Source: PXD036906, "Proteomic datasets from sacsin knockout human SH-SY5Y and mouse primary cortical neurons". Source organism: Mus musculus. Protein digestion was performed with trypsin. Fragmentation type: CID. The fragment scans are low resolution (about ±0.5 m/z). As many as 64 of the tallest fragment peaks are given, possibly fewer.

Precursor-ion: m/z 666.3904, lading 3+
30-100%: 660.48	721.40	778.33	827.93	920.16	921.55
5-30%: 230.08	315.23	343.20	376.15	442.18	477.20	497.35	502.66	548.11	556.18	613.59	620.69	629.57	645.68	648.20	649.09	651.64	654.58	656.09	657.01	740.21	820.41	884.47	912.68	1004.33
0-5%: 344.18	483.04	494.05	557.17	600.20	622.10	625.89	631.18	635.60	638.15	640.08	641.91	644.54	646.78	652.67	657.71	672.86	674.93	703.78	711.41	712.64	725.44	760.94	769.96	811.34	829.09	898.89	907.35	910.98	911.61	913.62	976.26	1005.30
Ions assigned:
  376.15 y1
  477.20 y2
  548.11 y3
  820.41 y6
  907.35 y7
  1004.33 y8
  502.66 y8^2
  629.57 y10^2
  672.86 y11^2
  721.40 y12^2
  778.33 y13^2
  827.93 y14^2
  343.20 b1
  442.18 b2
  556.18 b3
  740.21 b5
  497.35 b7^2
  674.93 b11^2
  725.44 b12^2
  760.94 b13^2
  811.34 b14^2
  660.48 p-18^3
  557.17 b3 13C
  1005.30 y8 13C
Putative peptide: [TMT6plex]-LVNPSPRPSGNTATK[TMT6plex] - 0.99
PTMs: a TMT 6/10/11-plex tag on the N-terminus and a TMT 6/10/11-plex tag on K15
Molecular formula: C81[13C]8H151N23[15N]2O26
Matched intensity: 48%
From protein: Poly(A) polymerase alpha (Papola, Q61183)
Protein positions: 621-635
Protein's organism: Mus musculus
Measured neutral mass: 1996.149 Da
Order taken from the database: P6-R7, G10-N11